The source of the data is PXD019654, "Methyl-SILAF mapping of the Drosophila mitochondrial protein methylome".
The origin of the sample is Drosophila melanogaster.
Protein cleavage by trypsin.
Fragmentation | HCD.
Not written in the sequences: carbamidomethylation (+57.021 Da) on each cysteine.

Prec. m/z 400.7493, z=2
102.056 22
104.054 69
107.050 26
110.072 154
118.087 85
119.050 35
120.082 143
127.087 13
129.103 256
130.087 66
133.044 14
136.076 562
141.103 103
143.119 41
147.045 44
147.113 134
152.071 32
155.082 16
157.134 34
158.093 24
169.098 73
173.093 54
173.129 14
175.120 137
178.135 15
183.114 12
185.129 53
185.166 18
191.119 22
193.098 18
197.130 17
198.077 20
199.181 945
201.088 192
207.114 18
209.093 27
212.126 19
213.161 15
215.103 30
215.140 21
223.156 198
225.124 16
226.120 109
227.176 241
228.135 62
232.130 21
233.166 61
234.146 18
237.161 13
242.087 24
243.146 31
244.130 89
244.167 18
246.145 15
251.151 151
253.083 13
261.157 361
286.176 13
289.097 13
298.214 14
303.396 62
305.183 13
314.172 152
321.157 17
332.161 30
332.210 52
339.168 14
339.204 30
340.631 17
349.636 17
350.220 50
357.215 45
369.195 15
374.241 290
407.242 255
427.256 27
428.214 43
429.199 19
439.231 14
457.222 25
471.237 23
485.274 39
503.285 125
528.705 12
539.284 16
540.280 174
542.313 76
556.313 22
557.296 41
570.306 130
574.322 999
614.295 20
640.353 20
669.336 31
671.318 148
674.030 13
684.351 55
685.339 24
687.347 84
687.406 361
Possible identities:
- LLAELNK (99%)
Modified residues: none
Precursor mass error: +4.6 ppm
Intensity explained: 54%
Backbone bonds with an ion: 6 of 6
Observed mass: 799.484 Da
Residues whose order the peaks leave open: none
Fragment matches: {"574.322": "y5", "199.181": "a2", "687.406": "y6", "261.157": "y2", "374.241": "y3", "129.103": "y1-H2O", "227.176": "b2", "201.088": "internal AE", "314.172": "internal LAE", "147.113": "y1", "503.285": "y4", "244.130": "y2-NH3", "130.087": "y1-NH3", "228.135": "internal LN", "173.093": "internal AE-CO", "185.129": "internal LA", "357.215": "y3-NH3", "428.214": "internal AELN", "557.296": "y5-NH3", "485.274": "y4-H2O", "157.134": "internal LA-CO", "243.146": "y2-H2O", "427.256": "b4", "102.056": "Imm-E", "556.313": "y5-H2O", "298.214": "b3"}